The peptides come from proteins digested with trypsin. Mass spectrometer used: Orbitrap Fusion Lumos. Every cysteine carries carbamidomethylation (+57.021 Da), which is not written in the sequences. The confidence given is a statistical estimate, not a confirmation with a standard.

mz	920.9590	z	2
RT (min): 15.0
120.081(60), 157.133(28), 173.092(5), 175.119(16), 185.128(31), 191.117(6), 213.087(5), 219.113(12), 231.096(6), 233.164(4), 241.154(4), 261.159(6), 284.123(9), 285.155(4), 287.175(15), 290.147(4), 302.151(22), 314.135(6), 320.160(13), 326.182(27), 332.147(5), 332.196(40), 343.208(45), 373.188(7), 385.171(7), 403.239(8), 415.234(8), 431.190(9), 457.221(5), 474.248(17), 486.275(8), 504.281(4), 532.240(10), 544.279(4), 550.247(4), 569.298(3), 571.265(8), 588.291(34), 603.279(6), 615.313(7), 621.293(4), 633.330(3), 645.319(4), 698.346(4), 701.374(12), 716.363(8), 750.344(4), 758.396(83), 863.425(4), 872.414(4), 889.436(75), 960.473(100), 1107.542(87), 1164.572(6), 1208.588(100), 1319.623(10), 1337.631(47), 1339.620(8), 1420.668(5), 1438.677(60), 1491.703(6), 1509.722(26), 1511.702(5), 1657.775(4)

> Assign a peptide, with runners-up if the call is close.
ALFATETFAMGINMPAR
Confidence in the match: very high
Alternative assignments: nothing close

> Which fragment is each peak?
120.081 = immonium F | 157.133 = a2 | 173.092 = int. AT | 175.119 = y1 | 185.128 = b2 | 191.117 = int. FA-28 | 213.087 = int. TE-18 | 219.113 = int. FA | 231.096 = int. TE | 233.164 = int. LF-28 | 261.159 = int. LF | 285.155 = int. GIN | 302.151 = int. MGI | 314.135 = int. TET-18 | 320.160 = int. FAT | 326.182 = y3-17 | 332.147 = int. TET | 332.196 = b3 | 343.208 = y3 | 373.188 = int. AMGI | 457.221 = y4-17 | 474.248 = y4 | 486.275 = b5-18 | 504.281 = b5 | 571.265 = y5-17 | 588.291 = y5 | 615.313 = b6-18 | 701.374 = y6 | 716.363 = b7-18 | 758.396 = y7 | 863.425 = b8-18 | 872.414 = y8-17 | 889.436 = y8 | 960.473 = y9 | 1107.542 = y10 | 1208.588 = y11 | 1319.623 = y12-18 | 1337.631 = y12 | 1420.668 = y13-18 | 1438.677 = y13 | 1491.703 = y14-18 | 1509.722 = y14

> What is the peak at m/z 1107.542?
At m/z 1107.542 the ion is y10, which denotes the last 10 residues (FAMGINMPAR), charge 1+.

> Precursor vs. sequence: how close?
Calculated m/z: 920.9579; error: +1.2 ppm.

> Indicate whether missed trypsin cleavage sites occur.
It has none.

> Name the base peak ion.
That peak, m/z 1208.588, is y11: the last 11 residues (TFAMGINMPAR), charge 1+.